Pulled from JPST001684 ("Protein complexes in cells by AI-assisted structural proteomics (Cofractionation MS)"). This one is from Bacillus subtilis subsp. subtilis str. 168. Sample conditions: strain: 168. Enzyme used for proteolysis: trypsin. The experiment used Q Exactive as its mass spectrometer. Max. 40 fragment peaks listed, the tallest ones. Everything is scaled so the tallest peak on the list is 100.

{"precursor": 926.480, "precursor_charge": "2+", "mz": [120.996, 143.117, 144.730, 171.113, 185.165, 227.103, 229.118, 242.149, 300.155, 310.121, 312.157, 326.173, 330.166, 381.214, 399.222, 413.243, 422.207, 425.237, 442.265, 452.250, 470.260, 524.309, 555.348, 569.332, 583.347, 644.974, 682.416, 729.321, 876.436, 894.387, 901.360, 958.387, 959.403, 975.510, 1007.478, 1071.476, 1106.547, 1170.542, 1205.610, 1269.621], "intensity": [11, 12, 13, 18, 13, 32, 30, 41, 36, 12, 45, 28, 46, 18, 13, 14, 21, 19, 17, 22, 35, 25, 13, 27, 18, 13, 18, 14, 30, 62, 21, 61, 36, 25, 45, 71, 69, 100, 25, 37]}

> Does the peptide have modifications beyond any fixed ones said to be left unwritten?
Yes, it is modified: oxidation on M16.

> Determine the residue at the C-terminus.
Lysine [K].

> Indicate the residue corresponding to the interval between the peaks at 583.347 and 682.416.
The two peaks differ by 99.069; this matches valine (V), residue mass 99.068.

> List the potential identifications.
LGIEGLVVIGGDGSYM[Oxidation]GAK
Match confidence: 98%
Could also be: none

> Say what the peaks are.
a2 at 143.117, b2 at 171.113, GIE internal at 300.155, EGLV internal at 399.222, b4 at 413.243, y4 at 422.207, a5 at 442.265, b5-18 at 452.250, b5 at 470.260, a6 at 555.348, b6 at 583.347, b7 at 682.416, y7 at 729.321, y9 at 901.360, y10 at 958.387, y11-64 at 1007.478, y11 at 1071.476, y12-64 at 1106.547, y12 at 1170.542, y13-64 at 1205.610, y13 at 1269.621

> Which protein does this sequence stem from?
ATP-dependent 6-phosphofructokinase (pfkA, O34529), residues 92 to 110.

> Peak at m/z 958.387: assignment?
m/z 958.387 is due to y10, that is, the last 10 residues (GGDGSYMGAK), charge 1+.

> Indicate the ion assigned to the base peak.
m/z 1170.542, ion y12, the last 12 residues (VIGGDGSYMGAK), charge 1+.